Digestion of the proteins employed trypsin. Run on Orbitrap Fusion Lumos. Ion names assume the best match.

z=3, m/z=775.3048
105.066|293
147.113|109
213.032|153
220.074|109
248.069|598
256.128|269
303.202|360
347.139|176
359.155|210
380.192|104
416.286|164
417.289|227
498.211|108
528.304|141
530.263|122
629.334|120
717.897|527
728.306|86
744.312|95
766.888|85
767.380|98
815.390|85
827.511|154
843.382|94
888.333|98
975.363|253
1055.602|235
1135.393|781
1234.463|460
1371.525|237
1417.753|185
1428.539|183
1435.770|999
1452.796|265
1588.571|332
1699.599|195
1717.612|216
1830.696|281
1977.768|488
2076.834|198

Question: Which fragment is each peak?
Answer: 220.074 = a2, 248.069 = b2, 347.139 = b3, 498.211 = y3, 728.306 = y5, 888.333 = y6, 975.363 = y7, 1135.393 = y8, 1234.463 = y9, 1371.525 = y10, 1428.539 = y11, 1588.571 = y12, 1699.599 = y13-18, 1717.612 = y13, 1830.696 = y14, 1977.768 = y15, 2076.834 = y16

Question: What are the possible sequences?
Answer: SC(cam)VFLEC(cam)GHVC(cam)SC(cam)TEC(cam)YR
How sure: 0.99
Other contenders: none in contention

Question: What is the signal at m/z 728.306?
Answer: m/z 728.306 is identified as y5, representing the last 5 residues (TECYR), charge 1+.